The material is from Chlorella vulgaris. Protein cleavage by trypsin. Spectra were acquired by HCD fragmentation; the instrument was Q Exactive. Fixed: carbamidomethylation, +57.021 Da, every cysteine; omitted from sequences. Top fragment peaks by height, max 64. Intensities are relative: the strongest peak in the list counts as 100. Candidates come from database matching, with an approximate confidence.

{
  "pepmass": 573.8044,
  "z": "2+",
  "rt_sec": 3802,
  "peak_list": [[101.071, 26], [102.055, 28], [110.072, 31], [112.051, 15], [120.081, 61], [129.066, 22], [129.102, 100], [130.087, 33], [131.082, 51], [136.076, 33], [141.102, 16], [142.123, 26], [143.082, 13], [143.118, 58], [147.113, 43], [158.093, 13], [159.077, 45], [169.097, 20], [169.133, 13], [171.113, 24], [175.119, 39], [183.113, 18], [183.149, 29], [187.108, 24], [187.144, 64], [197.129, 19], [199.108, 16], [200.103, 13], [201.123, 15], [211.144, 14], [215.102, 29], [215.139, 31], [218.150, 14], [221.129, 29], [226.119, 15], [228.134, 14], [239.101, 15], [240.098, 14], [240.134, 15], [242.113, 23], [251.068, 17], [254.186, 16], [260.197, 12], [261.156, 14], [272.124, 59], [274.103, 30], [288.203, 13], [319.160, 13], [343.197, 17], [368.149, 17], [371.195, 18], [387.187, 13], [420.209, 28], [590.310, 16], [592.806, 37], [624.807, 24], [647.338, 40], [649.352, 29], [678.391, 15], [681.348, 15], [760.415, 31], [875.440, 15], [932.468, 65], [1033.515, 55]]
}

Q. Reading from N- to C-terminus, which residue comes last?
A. Lysine, symbol K.

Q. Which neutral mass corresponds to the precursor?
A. A neutral mass of 1145.594 Da follows from (m/z − 1.00728) × 2.

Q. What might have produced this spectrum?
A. ITGDLGGLTGDK (prob. 0.99)

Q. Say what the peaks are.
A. y1 147.113; y3 319.160; y4 420.209; y6 590.310; y7 647.338; y8 760.415; y9 875.440; y10 932.468; y11 1033.515; b2 215.139; b4 387.187; y1-H2O 129.102; y1-NH3 130.087; b2-H2O 197.129; a2 187.144; int LGG 228.134; int TGD 274.103

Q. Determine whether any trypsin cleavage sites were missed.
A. It has none.

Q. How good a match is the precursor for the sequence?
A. Error +1.2 ppm vs. calculated m/z 573.8037.